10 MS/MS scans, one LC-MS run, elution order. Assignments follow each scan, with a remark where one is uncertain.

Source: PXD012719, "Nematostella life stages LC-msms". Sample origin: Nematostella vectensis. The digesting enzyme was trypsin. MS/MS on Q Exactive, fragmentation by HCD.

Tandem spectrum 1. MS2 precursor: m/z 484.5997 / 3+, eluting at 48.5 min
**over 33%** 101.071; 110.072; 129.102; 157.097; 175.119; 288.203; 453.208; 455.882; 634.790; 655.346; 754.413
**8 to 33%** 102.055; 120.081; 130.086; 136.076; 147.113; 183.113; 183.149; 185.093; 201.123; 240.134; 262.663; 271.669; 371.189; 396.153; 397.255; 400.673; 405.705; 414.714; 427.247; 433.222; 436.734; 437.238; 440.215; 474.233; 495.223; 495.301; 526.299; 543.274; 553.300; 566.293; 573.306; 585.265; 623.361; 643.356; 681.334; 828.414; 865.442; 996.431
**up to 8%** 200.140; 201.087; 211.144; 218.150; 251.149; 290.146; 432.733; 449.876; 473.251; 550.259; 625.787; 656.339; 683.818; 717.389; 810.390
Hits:
1) QRPLQPGTVSPDR selected as M+1 (80%)
Observed mass: 1450.777 Da (M+1 peak)
Ion assignments:
175.119 y1
101.071 a1
474.233 y4
623.361 b5
495.301 b4
828.414 y8
405.705 y8-H2O(2+)
573.306 y5
414.714 y8(2+)
656.339 y6-H2O
290.146 y2

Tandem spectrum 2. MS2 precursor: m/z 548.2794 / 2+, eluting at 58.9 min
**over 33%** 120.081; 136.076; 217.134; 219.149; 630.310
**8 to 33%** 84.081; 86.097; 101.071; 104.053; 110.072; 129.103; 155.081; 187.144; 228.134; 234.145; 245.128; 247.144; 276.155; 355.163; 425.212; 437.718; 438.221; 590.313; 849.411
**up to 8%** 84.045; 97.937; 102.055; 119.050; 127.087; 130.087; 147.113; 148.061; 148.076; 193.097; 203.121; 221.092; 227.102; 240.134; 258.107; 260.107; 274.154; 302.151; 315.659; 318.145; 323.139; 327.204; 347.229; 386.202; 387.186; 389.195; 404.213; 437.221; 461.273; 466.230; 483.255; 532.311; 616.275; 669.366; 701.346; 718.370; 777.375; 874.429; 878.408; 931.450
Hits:
1) FVMQENISK (99%)
Elemental formula: C48H78N12O15S; From protein: Calponin-homology (CH) domain-containing protein (NEMVEDRAFT_v1g200103, A7RPE4); Observed mass: 1094.544 Da
Ion assignments:
120.081 Imm-F
219.149 a2
849.411 y7
247.144 b2
129.103 y1-H2O
86.097 Imm-L/I
104.053 Imm-M
234.145 y2
228.134 int(NI)
590.313 y5
84.081 Imm-K-NH3
101.071 Imm-Q
425.212 y7(2+)
718.370 y6
701.346 y6-NH3
461.273 y4
147.113 y1
84.045 Imm-E-H2O
260.107 int(MQ)
466.230 y8-NH3(2+)
102.055 Imm-E
130.087 y1-NH3
347.229 y3
258.107 int(QE)

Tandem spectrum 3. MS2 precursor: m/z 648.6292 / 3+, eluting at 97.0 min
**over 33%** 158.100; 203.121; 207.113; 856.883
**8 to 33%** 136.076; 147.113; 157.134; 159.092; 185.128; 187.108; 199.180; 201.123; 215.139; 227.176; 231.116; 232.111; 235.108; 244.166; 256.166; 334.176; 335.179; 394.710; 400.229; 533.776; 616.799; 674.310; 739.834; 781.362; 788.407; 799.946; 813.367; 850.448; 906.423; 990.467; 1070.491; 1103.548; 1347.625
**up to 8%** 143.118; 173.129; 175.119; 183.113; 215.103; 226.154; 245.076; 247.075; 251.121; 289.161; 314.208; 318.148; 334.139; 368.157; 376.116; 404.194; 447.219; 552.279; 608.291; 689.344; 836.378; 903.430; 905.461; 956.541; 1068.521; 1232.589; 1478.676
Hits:
1) MVSFMDELSDVREC(cam)PK selected as M+1 (99%)
Elemental formula: C81H131N21O28S3; From protein: Ras GTPase-activating protein 1 (NEMVEDRAFT_v1g190378, A7SJB4); Observed mass: 1942.866 Da (M+1 peak)
Ion assignments:
203.121 a2
856.883 y14(2+)
207.113 int(SF-CO)
235.108 int(SF)
231.116 b2
739.834 y12(2+)
788.407 y6
990.467 y8
674.310 y11(2+)
334.176 int(VSF)
244.166 y2
201.123 int(LS)
616.799 y10(2+)
147.113 y1
813.367 y13(2+)
1103.548 y9
187.108 int(VS)
1347.625 y11
394.710 y6(2+)
906.423 y15(2+)
245.076 int(DE)
689.344 y5
376.116 int(MDE)
903.430 y7
404.194 y3
318.148 b3
247.075 int(MD)
1232.589 y10
215.103 int(DV)
552.279 y9(2+)
1478.676 y12
173.129 int(LS-CO)
183.113 int(LS-H2O)
608.291 y10-NH3(2+)
226.154 y2-H2O

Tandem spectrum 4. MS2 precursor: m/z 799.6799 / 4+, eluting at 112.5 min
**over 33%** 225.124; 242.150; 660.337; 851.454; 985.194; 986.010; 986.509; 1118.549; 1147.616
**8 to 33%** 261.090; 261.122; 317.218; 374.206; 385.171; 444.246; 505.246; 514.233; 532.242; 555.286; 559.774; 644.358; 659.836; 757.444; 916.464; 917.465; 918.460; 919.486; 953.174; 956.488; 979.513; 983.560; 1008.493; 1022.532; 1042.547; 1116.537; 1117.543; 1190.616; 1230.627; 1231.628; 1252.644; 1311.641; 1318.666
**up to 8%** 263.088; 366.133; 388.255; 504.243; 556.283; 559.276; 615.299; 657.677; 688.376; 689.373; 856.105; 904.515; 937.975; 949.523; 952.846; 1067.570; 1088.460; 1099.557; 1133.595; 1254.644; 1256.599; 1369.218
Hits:
1) IQPTADFKPLLPGDSRPVLFNAENWAVAK selected as M+1 (90%)
Elemental formula: C148H228N38O41; From protein: beta-N-acetylhexosaminidase (NEMVEDRAFT_v1g201552, A7RSQ4); Observed mass: 3194.690 Da (M+1 peak)
Ion assignments:
985.194 y27(3+)
986.509 y18(2+) M+1
1147.616 y21(2+)
242.150 b2
986.010 y18(2+)
851.454 y15(2+)
660.337 int(PTADFK)
225.124 b2-NH3
385.171 int(PTAD)
532.242 int(PTADF)
1042.547 y19(2+)
953.174 y26(3+) M+1
317.218 y3
657.677 y18(3+)
388.255 y4
689.373 y6 M+1
1369.218 y25-H2O(2+)
688.376 y6
952.846 y26(3+)

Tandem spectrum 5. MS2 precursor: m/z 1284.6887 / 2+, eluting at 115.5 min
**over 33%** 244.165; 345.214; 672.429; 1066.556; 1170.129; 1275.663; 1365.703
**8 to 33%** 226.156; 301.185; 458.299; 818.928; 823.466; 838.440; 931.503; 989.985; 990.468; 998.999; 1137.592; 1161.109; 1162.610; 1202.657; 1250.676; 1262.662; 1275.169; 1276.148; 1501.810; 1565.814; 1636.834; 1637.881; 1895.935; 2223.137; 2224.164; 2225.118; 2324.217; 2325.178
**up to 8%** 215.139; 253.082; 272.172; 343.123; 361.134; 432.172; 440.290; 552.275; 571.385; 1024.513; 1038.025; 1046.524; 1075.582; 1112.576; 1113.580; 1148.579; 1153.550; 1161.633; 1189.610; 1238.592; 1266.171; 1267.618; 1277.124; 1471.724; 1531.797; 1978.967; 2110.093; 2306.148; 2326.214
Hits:
1) IDLPIRDQDALDSLASGDTIITPK selected as M+1 (99%)
Elemental formula: C111H187N29O40; From protein: Dicer 1 (U3MHS9); Observed mass: 2567.363 Da (M+1 peak)
Ion assignments:
1170.129 y22(2+)
244.165 y2
345.214 y3
1066.556 b9
1365.703 b12
672.429 y6
1275.663 prec-NH3(2+)
1202.657 y12
1636.834 b15
1137.592 b10
458.299 y4
1275.169 prec-H2O(2+)
1895.935 b18
226.156 y2-H2O
1501.810 y15
1565.814 b14
1162.610 b22(2+)
1250.676 b11
823.466 b7
931.503 y9
989.985 b19-H2O(2+)
998.999 b19(2+)
818.928 b15(2+)
2223.137 b21
2324.217 b22
1161.109 y22-H2O(2+)
990.468 b19-NH3(2+)
2110.093 b20
1113.580 y21(2+)
1046.524 b20-H2O(2+)
440.290 y4-H2O
571.385 y5
1978.967 b19-H2O
1161.633 y22-NH3(2+)
361.134 int(SGDT)
215.139 int(TI)

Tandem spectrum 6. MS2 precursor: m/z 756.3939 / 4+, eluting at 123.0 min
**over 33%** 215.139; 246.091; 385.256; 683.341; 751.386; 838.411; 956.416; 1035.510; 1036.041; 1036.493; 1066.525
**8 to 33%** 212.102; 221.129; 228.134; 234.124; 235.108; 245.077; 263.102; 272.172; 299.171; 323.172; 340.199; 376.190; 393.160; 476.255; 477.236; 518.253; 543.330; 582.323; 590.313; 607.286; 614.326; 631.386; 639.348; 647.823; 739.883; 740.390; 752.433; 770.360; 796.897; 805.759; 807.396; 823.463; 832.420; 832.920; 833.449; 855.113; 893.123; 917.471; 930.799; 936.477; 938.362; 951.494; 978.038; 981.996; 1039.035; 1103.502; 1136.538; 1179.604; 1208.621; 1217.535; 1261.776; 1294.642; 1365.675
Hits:
1) TIMNFPNKLEGLANLADLDLSHNDLPR selected as M+1 (95%)
Elemental formula: C132H213N37O42S; From protein: Gelsolin-like domain-containing protein (NEMVEDRAFT_v1g192951, A7SS67); Observed mass: 3021.546 Da (M+1 peak)
Ion assignments:
215.139 b2
683.341 y12(2+)
385.256 y3
838.411 y7
1036.041 b19(2+)
1066.525 y9
751.386 y6
246.091 int(MN)
951.494 y8
1294.642 y11
272.172 y2
340.199 int(PNK)
376.190 y6(2+)
936.477 y25(3+)
614.326 y5
805.759 y22(3+)
590.313 y10(2+)
1365.675 y12
647.823 y11(2+)
917.471 y17(2+)
832.920 y15(2+) M+1
639.348 int(PNKLEG)
832.420 y15(2+)
796.897 y14(2+)
1179.604 y10
981.996 y18(2+)
212.102 int(PN)
607.286 b5
228.134 int(NL)
393.160 int(MNF)
740.390 y13(2+) M+1
739.883 y13(2+)
476.255 y8(2+)
582.323 int(PNKLE)
299.171 int(LAN)

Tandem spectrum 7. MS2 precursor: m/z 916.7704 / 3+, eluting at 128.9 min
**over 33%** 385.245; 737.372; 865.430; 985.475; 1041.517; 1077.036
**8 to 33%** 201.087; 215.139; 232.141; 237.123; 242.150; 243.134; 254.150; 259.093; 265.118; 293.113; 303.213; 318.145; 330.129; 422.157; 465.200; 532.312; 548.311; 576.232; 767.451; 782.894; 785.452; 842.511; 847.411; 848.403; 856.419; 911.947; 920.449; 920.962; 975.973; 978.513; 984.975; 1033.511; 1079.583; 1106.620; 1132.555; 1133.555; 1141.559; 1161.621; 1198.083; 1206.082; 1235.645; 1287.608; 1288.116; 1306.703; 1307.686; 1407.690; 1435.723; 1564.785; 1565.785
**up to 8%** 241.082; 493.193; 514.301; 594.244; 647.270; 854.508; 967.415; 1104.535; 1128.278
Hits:
1) ATYEEALEQFEEAEKLQPNFFGR selected as M+2 (99%)
Elemental formula: C124H180N30O41; From protein: Regulator of microtubule dynamics protein 1 (NEMVEDRAFT_v1g172689, A7SP21); Observed mass: 2747.289 Da (M+2 peak)
Ion assignments:
737.372 y6
985.475 y16(2+) M+1
865.430 y7
1077.036 y18(2+)
1041.517 y17(2+)
984.975 y16(2+)
978.513 y8
318.145 b3-H2O
293.113 int(YE)
1141.559 y19(2+)
265.118 int(TY)
1206.082 y20(2+)
422.157 int(YEE)
1106.620 y9
911.947 y15-NH3(2+)
1288.116 y21(2+) M+1
920.449 y15(2+)
237.123 int(TY-CO)
856.419 y14(2+)
330.129 int(EEA)
975.973 y16-H2O(2+)
848.403 y7-NH3
1235.645 y10
1306.703 y11
215.139 int(LE-CO)
1435.723 y12
243.134 int(LE)
847.411 y14-H2O(2+)
576.232 b5-H2O
1565.785 y13 M+1
232.141 y2
1132.555 y19-H2O(2+)
201.087 int(EA)
465.200 b4
782.894 y13(2+)
1287.608 y21(2+)
242.150 int(LQ)
1564.785 y13
259.093 int(EE)
594.244 b5
493.193 int(YEEA)
241.082 int(EE-H2O)
647.270 b6-H2O

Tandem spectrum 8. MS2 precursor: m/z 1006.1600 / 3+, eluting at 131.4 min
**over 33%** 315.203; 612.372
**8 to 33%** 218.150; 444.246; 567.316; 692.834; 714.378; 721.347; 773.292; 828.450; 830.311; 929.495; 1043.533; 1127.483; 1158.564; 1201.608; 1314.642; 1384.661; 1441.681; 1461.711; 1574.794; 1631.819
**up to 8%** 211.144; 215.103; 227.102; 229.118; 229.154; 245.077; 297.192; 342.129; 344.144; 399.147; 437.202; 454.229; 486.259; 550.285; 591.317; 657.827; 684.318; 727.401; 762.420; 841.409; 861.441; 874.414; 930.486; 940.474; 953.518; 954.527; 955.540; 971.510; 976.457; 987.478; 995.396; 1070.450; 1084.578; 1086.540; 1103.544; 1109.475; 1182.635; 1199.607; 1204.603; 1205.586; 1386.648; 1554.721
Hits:
1) LDVGTLDKELDDFLGPEDNTTDPSIPAK selected as M+1 (99%)
Elemental formula: C131H207N31O50; From protein: Dynamin N-terminal domain-containing protein (NEMVEDRAFT_v1g246830, A7SQU9); Observed mass: 3015.458 Da (M+1 peak)
Ion assignments:
315.203 y3
612.372 y6
1441.681 y14
692.834 y13(2+)
1574.794 b14
1384.661 y13
1314.642 b12
1461.711 b13
1158.564 y11
828.450 y8
1043.533 y10
218.150 y2
929.495 y9
721.347 y14(2+)
1631.819 b15
1084.578 b10
971.510 b9
227.102 int(PE)
344.144 int(LDD)
342.129 int(PED)
657.827 b12(2+)
727.401 y7
215.103 int(DV)
1199.607 b11
229.118 b2
486.259 b5
297.192 y3-H2O
684.318 y13-NH3(2+)
245.077 int(ED)
211.144 int(IP)

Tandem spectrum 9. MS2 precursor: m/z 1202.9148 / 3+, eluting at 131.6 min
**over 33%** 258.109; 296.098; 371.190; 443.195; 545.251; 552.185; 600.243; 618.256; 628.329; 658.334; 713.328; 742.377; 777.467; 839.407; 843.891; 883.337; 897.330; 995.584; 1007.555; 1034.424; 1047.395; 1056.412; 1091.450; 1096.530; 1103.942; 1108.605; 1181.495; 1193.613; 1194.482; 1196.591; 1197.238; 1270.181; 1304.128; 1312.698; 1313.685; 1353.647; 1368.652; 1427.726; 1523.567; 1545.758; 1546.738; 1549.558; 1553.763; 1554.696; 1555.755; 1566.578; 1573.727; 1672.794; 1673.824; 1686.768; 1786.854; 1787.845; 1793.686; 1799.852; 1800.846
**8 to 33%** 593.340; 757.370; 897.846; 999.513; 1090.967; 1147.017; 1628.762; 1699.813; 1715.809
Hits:
1) ADALKEELENETAKFEAC(cam)QDGFTTEALTFVAR selected as M+2 (85%)
Elemental formula: C156H242N40O56S; From protein: Rho GTPase-activating protein 44 (NEMVEDRAFT_v1g159777, A7RKJ0); Observed mass: 3605.723 Da (M+2 peak)
Ion assignments:
1312.698 y12
1108.605 y10
258.109 b3
1007.555 y9
1427.726 y13
1672.794 b15-NH3
1787.845 y16 M+1
1800.846 b16-H2O
777.467 y7
628.329 b6
1786.854 y16
371.190 b4
1555.755 y14
1096.530 b10-NH3
999.513 b9
593.340 y5
1147.017 b20(2+)
1715.809 y15
757.370 b7

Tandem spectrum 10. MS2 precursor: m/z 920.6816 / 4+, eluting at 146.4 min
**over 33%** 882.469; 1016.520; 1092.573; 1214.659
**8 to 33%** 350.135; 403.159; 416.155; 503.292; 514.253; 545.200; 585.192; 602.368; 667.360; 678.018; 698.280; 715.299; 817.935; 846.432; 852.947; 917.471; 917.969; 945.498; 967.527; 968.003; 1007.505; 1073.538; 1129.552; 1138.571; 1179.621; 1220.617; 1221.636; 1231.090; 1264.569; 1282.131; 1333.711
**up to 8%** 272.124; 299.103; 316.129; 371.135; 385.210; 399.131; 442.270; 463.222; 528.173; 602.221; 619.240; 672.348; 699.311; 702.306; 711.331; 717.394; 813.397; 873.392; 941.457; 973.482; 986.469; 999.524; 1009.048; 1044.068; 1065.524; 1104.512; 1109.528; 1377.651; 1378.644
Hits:
1) DNWEGITDWTDAENPTEASNVLQFVEDVKEAR selected as M+1 (98%)
Elemental formula: C159H236N42O59; From protein: Peroxisomal multifunctional enzyme type 2 (NEMVEDRAFT_v1g217427, A7STV7); Observed mass: 3678.697 Da (M+1 peak)
Ion assignments:
1016.520 y18(2+)
1092.573 y9
1073.538 y19(2+)
1333.711 y11
1220.617 y10
678.018 y18(3+)
917.969 y16(2+) M+1
968.003 y17(2+)
945.498 y8
416.155 b3
852.947 y15(2+)
846.432 y7
1007.505 y18-H2O(2+)
1231.090 y22(2+)
715.299 b6
585.192 b5-NH3
545.200 b4
698.280 b6-NH3
503.292 y4
1129.552 y20-NH3(2+)
917.471 y16(2+)
403.159 int(TDW)
602.368 y5
667.360 y11(2+)
717.394 y6
528.173 b4-NH3
602.221 b5
399.131 b3-NH3
316.129 int(WE)